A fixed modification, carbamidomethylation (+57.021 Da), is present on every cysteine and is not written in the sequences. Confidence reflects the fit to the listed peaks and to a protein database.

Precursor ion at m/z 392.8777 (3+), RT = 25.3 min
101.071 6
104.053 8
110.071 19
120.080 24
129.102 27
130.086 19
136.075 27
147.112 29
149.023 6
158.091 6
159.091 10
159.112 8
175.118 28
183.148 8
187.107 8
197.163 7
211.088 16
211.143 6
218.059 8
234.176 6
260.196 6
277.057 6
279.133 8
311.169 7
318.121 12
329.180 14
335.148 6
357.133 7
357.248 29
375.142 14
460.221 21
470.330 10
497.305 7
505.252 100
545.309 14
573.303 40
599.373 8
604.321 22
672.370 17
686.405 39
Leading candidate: KAEMIVIGCR, 99%
Formula: C49H89N15O14S2 | Calculated mass: 1175.6155 Da | Mass error: -3.6 ppm | Backbone bonds with an ion: 6 of 9 | Protein match: Uncharacterized protein LOC116307610 (LOC116307610, A0A6P8J2C6) | Order not fixed by the main ion series: K1-E3, I7-G8
Peaks accounted for: 175.12 y1+, 335.15 y2+, 505.25 y4+, 604.32 y5+, 329.18 b3+, 460.22 b4+, 573.30 b5+, 672.37 b6+, 158.09 y1-NH3+, 318.12 y2-NH3+, 375.14 y3-NH3+, 311.17 b3-H2O+, 545.31 a5+, 218.06 internal GC, 104.05 immonium M

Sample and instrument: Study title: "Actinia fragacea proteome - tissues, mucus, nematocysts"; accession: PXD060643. The analysed material came from Actinia fragacea. Protein cleavage by trypsin. Instrument = Q Exactive HF; fragmentation = HCD.